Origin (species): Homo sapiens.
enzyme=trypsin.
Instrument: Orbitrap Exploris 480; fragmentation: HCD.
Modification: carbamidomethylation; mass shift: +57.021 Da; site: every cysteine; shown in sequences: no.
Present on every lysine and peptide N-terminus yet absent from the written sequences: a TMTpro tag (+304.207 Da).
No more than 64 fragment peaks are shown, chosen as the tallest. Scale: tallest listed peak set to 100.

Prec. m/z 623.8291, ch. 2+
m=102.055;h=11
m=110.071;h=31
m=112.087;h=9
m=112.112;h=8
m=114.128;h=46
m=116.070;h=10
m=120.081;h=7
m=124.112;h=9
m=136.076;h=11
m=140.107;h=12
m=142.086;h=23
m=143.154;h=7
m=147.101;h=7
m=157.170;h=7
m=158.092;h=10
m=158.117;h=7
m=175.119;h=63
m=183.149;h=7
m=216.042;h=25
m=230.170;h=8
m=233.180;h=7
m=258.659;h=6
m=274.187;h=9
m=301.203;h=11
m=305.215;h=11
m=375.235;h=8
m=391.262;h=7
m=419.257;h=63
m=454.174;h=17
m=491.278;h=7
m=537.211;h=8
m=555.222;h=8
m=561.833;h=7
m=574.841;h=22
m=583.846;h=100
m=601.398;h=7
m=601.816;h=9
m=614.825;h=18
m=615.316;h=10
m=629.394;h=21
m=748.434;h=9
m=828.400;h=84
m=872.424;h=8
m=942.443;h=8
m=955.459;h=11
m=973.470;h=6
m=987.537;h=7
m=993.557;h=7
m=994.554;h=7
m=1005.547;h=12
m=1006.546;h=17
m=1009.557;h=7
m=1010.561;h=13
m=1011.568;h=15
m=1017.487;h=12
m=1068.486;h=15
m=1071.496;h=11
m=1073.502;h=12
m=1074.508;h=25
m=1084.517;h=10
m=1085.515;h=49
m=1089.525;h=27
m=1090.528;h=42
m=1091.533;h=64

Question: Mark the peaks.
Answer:
175.119  y1 +R
274.187  y2 +V
375.235  y3 +T
828.400  y6 +PIY(ph)
419.257  b1 +N
629.394  b3 +PI
872.424  b4 +Y(ph)
973.470  b5 +T
158.092  y1-NH3
955.459  b5-H2O
391.262  a1
601.398  a3
574.841  p-H3PO4²⁺
614.825  p-H2O²⁺
615.316  p-NH3²⁺
454.174  PIY(ph) internal
555.222  PIY(ph)T internal
112.087  Imm-R-NH3
136.076  Imm-Y
216.042  Imm-Y(ph)
305.215  tag ion

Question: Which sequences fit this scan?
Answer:
1) NPIY(ph)TVR [very strong, 99%]